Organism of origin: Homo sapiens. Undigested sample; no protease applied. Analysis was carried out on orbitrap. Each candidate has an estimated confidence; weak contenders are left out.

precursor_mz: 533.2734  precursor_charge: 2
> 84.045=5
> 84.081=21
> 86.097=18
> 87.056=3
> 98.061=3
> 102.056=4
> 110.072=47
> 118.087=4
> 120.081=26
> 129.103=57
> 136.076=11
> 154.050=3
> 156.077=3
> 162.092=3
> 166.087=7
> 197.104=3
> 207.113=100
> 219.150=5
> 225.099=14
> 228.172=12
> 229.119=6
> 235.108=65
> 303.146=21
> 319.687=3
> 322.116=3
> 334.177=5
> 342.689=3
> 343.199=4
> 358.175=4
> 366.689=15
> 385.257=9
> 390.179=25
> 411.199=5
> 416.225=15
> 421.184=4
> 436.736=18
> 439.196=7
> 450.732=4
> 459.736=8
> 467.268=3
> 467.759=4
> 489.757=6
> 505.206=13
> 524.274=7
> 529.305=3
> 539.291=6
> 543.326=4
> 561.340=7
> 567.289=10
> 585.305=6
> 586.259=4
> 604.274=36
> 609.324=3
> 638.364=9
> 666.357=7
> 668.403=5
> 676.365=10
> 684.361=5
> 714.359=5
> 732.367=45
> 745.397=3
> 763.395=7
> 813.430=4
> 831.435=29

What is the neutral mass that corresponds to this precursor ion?
Taking the proton mass 1.00728 off the m/z and then multiplying by 2 gives 1064.532 Da.

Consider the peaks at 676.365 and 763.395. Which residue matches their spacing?
A difference of 87.030 is observed; it matches serine (S), residue mass 87.032.

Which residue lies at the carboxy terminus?
Phenylalanine [F].

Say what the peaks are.
* 166.087 = y1+ +F
* 303.146 = y2+ +H
* 390.179 = y3+ +S
* 505.206 = y4+ +D
* 604.274 = y5+ +V
* 732.367 = y6+ +K
* 366.689 = y6++
* 831.435 = y7+ +V
* 416.225 = y7++
* 489.757 = y8++ +F
* 235.108 = b2+ +SF
* 334.177 = b3+ +V
* 561.340 = b5+ +KV
* 676.365 = b6+ +D
* 763.395 = b7+ +S
* 450.732 = b8++ +H
* 586.259 = y5-H2O+
* 714.359 = y6-H2O+
* 358.175 = y6-NH3++
* 813.430 = y7-H2O+
* 543.326 = b5-H2O+
* 745.397 = b7-H2O+
* 207.113 = a2+
* 524.274 = precursor-H2O++
* 197.104 = SH-CO internal
* 225.099 = SH internal
* 228.172 = VK internal
* 343.199 = KVD internal
* 439.196 = VDSH internal
* 84.081 = imm(K-NH3)
* 110.072 = imm(H)
* 120.081 = imm(F)

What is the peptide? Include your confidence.
SFVKVDSHF (confidence 99%)

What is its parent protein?
Alpha-2-macroglobulin (A2M, P01023), residues 351 to 359.